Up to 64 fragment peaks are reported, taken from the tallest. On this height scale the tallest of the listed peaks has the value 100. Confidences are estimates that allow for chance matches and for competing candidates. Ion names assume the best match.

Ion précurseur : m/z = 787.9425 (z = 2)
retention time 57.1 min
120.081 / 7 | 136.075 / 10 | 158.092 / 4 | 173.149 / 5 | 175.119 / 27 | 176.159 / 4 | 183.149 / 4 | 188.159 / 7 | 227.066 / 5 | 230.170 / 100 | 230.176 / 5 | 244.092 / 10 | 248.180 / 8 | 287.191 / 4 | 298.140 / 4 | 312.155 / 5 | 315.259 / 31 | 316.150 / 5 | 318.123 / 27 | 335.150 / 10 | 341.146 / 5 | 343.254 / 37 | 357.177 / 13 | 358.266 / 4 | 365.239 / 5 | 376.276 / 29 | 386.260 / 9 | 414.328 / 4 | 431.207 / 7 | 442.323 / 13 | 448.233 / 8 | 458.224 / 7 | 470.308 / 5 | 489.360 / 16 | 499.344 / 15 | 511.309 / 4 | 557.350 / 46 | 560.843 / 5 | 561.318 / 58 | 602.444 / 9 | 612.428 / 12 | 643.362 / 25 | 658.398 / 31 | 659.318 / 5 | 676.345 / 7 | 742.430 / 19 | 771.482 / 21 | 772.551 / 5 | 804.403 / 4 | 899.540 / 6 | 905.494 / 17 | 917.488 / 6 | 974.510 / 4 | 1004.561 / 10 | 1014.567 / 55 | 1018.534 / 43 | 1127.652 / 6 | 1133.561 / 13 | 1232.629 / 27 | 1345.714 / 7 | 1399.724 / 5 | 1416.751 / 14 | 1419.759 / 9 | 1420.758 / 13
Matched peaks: y1 175.119 | y2 335.150 | y3 448.233 | y4 561.318 | y5 676.345 | y6 804.403 | y7 917.488 | y8 1018.534 | y9 1133.561 | y10 1232.629 | b1 343.254 | b2 442.323 | b3 557.350 | b4 658.398 | b5 771.482 | b6 899.540 | b7 1014.567 | b8 1127.652 | y1-NH3 158.092 | y2-NH3 318.123 | y3-NH3 431.207 | y5-NH3 659.318 | a1 315.259 | a2 414.328 | internal QD 244.092 | internal VDT-H2O 298.140 | internal VDT 316.150 | internal LQD 357.177 | internal DTLQ 458.224 | whole tag 230.170
Assignment: (tmt)-IVDTLQDIIC(cam)R (confidence 0.99)
Molecular formula: C65[13C]4H120N17[15N]O21S | Calculated monoisotopic mass: 1573.8701 Da | Backbone bonds with an ion: 10 of 10 | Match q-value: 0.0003 | Measured neutral mass: 1573.870 Da
Probably co-isolated: (tmt)-GIQDVYVLSEQQGLLLK(tmt), charge 3, m/z 787.80; its peaks: y1 376.276 | y2 489.360 | y3 602.444 | b4 643.362 | b5 742.430 | y5 772.551 | b6 905.494 | b7 1004.561

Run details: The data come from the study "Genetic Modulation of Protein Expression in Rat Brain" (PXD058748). Source species: Rattus norvegicus. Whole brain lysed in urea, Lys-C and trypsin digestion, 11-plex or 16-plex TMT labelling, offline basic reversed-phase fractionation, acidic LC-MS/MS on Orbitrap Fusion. Conditions of this sample: material: whole brain. Proteins were subjected to digestion with trypsin. Note that the data were acquired on Orbitrap Fusion with HCD fragmentation.